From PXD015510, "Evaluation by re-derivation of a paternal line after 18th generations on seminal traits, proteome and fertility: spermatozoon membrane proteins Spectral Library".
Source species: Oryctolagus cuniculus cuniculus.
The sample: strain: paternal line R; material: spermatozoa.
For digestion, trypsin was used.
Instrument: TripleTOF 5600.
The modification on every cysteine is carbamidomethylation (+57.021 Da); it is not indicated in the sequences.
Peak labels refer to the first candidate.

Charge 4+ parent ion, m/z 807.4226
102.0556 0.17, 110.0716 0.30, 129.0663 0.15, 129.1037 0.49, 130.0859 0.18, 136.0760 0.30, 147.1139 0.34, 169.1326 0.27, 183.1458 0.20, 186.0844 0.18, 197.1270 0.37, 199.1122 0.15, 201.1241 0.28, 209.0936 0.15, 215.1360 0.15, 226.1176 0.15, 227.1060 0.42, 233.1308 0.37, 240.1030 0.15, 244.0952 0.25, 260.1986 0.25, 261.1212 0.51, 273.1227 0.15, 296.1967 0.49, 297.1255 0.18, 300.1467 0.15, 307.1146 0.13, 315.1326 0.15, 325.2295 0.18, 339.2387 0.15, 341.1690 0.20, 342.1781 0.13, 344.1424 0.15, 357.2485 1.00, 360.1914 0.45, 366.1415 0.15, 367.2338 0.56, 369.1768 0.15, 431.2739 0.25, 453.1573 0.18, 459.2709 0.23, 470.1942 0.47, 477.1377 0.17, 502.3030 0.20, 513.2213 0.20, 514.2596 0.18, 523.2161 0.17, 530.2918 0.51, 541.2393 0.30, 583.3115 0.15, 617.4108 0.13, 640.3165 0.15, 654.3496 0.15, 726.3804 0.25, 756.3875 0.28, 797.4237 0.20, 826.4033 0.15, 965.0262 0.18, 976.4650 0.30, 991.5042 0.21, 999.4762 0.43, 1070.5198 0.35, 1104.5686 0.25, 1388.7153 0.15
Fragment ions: 147.1139 [y1 +K] | 260.1986 [y2 +L] | 357.2485 [y3 +P] | 617.4108 [y5 +FI] | 965.0262 [y18²⁺] | 261.1212 [b2 +YP] | 360.1914 [b3 +V] | 530.2918 [b5 +VA] | 756.3875 [b7 +PE] | 999.4762 [b9 +QD] | 1070.5198 [b10 +A] | 129.1037 [y1-H2O] | 130.0859 [y1-NH3] | 339.2387 [y3-H2O] | 342.1781 [b3-H2O] | 233.1308 [a2] | 502.3030 [a5] | 296.1967 [internal PVV] | 367.2338 [internal PVVA] | 102.0556 [immonium E] | 136.0760 [immonium Y]
Peptide candidates:
1. YPVVAPEQDAVEGQSPVKGQEASKDFIPLK (strong)
PTMs: none
Chemical formula: C145H228N36O47
Theoretical neutral mass: 3225.6558 Da
Precursor error: +1.7 ppm
Intensity explained: 46%
Bond coverage: 11 of 29